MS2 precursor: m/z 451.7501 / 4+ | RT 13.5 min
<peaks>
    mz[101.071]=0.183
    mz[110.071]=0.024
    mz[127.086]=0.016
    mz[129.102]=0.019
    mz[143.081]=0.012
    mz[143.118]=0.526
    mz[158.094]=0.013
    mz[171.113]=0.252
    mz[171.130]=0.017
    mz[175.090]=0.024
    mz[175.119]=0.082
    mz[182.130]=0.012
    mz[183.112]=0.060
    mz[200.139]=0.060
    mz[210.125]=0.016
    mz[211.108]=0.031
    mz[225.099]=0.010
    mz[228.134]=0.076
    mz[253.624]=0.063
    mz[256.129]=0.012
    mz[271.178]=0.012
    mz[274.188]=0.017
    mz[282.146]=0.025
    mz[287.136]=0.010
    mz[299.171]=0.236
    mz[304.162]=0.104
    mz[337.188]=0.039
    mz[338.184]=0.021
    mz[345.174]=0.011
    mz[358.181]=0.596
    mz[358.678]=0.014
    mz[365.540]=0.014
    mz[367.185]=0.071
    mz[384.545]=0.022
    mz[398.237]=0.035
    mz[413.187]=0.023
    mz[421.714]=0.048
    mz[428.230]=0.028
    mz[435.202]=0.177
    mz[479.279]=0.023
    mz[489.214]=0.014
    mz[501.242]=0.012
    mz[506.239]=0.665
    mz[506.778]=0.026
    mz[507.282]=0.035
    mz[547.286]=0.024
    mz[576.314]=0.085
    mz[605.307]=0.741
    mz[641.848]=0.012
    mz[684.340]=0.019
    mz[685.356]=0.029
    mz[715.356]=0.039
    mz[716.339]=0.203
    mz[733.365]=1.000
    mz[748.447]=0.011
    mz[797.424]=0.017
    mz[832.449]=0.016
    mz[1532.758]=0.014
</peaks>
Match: LSHIANGVSKLHGEVSR, 0.90
Theoretical neutral mass: 1802.9751 Da; Error: -2.1 ppm; Matched intensity: 7%; Bonds covered: 7 of 16; Protein's organism: Akkermansia muciniphila; Measured neutral mass: 1802.971 Da
Assigned peaks:
mz,ion
175.119,y1
547.286,y5
684.340,y6
797.424,y7
506.778,y9^2
641.848,y12^2
428.230,y12^3
338.184,b3
158.094,y1-17
576.314,y11-17^2
183.112,b2-18
110.071,imm H

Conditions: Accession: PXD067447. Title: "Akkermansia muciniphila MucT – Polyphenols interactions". Species sampled: Akkermansia muciniphila ATCC BAA-835. Sample details: strain: MucT (ATCC BAA-835); material: cells; medium: basal medium; treatment: vehicle control; time: 21 h. The proteins had been digested by trypsin. Setup: Orbitrap Exploris 480, HCD.